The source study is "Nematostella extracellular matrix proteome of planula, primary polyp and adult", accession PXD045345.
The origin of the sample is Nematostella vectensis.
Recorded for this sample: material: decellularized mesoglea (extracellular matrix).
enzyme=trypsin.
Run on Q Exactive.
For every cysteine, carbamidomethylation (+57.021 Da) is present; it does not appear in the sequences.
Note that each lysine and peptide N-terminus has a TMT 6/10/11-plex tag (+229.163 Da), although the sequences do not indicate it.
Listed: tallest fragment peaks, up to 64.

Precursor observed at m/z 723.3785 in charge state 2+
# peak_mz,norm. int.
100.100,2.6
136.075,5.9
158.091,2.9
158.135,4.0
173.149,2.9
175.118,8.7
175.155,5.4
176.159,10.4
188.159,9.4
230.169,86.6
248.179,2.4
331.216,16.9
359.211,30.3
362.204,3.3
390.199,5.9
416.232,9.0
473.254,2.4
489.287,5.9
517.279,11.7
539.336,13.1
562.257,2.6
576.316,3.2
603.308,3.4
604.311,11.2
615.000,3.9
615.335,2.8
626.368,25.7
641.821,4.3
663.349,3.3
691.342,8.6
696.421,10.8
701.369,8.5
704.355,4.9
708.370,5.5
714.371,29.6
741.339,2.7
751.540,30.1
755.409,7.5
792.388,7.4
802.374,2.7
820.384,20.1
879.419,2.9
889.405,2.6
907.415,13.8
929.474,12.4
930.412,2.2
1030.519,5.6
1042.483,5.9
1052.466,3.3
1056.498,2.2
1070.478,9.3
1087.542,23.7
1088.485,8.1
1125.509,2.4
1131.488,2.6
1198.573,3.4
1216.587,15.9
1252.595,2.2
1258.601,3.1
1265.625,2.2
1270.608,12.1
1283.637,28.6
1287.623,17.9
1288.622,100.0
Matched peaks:
immonium Y: 136.075
tag ion: 230.169
a1: 331.216
b1: 359.211
b2: 416.232
a3: 489.287
b3: 517.279
y2: 539.336
a4: 576.316
b4: 604.311
y3: 626.368
a5: 663.349
b5: 691.342
precursor-H2O++: 714.371
y4: 755.409
a6: 792.388
b6-H2O: 802.374
b6: 820.384
a7: 879.419
b7-H2O: 889.405
b7: 907.415
y6: 929.474
y7: 1030.519
a8: 1042.483
b8-H2O: 1052.466
b8: 1070.478
y8: 1087.542
Top hit: EGTSSESYK
P(correct): 99%
Formula: C56[13C]8H102N12[15N]2O23 | Theoretical neutral mass: 1444.7451 Da | Mass error: -1.9 ppm | Bonds covered: 8 of 8 | Neutral mass: 1444.742 Da | Order not shown by the fragments: none